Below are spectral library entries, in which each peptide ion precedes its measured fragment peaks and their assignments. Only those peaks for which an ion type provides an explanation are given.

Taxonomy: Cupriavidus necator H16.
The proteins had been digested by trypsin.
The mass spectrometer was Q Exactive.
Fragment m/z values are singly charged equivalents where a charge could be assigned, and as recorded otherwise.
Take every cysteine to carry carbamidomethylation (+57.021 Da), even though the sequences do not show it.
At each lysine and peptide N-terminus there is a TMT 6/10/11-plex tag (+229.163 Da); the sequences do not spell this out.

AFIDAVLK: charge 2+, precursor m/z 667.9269
120.082;0.063 immonium F|230.172;0.638 whole tag|273.214;0.102 a(1)|301.209;0.203 b(1)
376.278;0.341 y(1)|420.283;0.052 a(2)|448.278;0.177 b(2)|489.362;0.155 y(2)
533.368;0.031 a(3)|561.362;0.062 b(3)|588.431;0.062 y(3)|659.468;0.166 y(4)
676.389;0.268 b(4)|747.427;0.149 b(5)|774.495;0.109 y(5)|846.495;0.136 b(6)
887.579;0.057 y(6)|959.581;0.058 b(7)|1034.647;0.063 y(7)|1334.851;1.000 parent
Estimated probability: 99%